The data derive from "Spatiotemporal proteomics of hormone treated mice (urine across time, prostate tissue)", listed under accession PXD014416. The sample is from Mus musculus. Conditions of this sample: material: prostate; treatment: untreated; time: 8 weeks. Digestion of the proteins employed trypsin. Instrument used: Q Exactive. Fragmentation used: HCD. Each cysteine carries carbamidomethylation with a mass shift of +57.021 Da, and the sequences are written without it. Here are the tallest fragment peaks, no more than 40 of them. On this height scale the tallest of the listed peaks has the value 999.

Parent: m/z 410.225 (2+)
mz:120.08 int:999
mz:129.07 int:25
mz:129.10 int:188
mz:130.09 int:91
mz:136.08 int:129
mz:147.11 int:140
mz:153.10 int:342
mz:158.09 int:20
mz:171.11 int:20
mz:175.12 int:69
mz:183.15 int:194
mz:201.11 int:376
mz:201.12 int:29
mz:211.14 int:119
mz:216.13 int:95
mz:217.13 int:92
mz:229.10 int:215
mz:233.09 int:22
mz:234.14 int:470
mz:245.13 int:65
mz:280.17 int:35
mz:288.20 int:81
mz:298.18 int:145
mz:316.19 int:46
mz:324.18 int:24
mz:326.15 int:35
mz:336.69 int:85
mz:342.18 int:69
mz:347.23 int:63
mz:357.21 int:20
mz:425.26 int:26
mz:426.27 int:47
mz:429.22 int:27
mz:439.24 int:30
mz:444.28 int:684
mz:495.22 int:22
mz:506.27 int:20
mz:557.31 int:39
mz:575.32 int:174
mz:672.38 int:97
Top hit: FPMPISK
Probability: 0.99
Formula: C39H62N8O9S
Theoretical neutral mass: 818.4360 Da
Share of listed intensity explained: 84%
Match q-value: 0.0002
Protein: Amine oxidase (Aoc1l3, Q6WIZ7)
Taxon: Mus musculus
Order taken from the database: none
Interpreted peaks:
| m/z | ion |
|---|---|
| 120.08 | F immonium |
| 129.10 | y1-H2O |
| 130.09 | y1-NH3 |
| 147.11 | y1 |
| 183.15 | internal PI-CO |
| 201.11 | internal PM-CO |
| 201.12 | internal IS |
| 211.14 | internal PI |
| 216.13 | y2-H2O |
| 217.13 | a2 |
| 229.10 | internal PM |
| 234.14 | y2 |
| 245.13 | b2 |
| 280.17 | internal PIS-H2O |
| 298.18 | internal PIS |
| 326.15 | internal PMP |
| 336.69 | y6++ |
| 342.18 | internal MPI |
| 347.23 | y3 |
| 426.27 | y4-H2O |
| 429.22 | internal MPIS |
| 439.24 | internal PMPI |
| 444.28 | y4 |
| 557.31 | y5-H2O |
| 575.32 | y5 |
| 672.38 | y6 |